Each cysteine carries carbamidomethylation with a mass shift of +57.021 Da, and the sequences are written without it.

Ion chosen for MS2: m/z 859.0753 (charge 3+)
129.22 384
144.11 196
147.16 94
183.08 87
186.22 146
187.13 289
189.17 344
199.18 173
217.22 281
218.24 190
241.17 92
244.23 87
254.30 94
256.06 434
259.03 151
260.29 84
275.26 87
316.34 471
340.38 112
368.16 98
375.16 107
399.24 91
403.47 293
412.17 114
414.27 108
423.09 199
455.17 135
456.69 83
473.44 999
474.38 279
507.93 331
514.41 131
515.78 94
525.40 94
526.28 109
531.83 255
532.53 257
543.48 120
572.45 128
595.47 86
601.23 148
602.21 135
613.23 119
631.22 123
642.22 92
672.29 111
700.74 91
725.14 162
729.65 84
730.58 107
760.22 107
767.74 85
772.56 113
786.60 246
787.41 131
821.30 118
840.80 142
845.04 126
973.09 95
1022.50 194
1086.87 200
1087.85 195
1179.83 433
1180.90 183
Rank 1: DTGEEVEDGKIEEEGLNEKPGTAK with an M+1 precursor
Confidence in the match: toss-up, 50%
Runners-up: DTGEEVEDGKIEEEGLN(deam)EKPGTAK [long shot, 35%]; other [long shot, 15%]
A deamidated peptide is hard to tell from a heavier isotope of the unmodified one.
Protein match: High mobility group nucleosome-binding domain-containing protein 5 (Hmgn5, Q9JL35); Position in protein: 143-166; Observed mass: 2574.204 Da (M+1 peak)
Assigned peaks (top candidate):
* 129.22 = y1-H2O
* 147.16 = y1
* 189.17 = a2
* 199.18 = b2-H2O
* 217.22 = b2
* 316.34 = b6++
* 423.09 = y8++
* 473.44 = y5
* 474.38 = y5 M+1
* 507.93 = y10++
* 572.45 = y11++
* 631.22 = b6
* 725.14 = y20+++
* 730.58 = y7
* 760.22 = b7
* 1022.50 = y19++
* 1086.87 = y20++
* 1179.83 = y22++

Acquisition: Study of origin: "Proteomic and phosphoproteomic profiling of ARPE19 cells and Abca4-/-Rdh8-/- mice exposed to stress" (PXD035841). The study's record names Homo sapiens and Mus musculus. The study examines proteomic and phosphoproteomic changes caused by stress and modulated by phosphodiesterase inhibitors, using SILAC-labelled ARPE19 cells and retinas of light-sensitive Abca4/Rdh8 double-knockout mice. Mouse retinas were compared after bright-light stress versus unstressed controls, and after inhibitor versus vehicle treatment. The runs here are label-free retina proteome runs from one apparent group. Sample details: genotype: Abca4-/-Rdh8-/- double knockout; material: retina. Proteolysis was carried out with trypsin. Acquired on Orbitrap Fusion Lumos with HCD. Fragment tolerance: 0.5 m/z.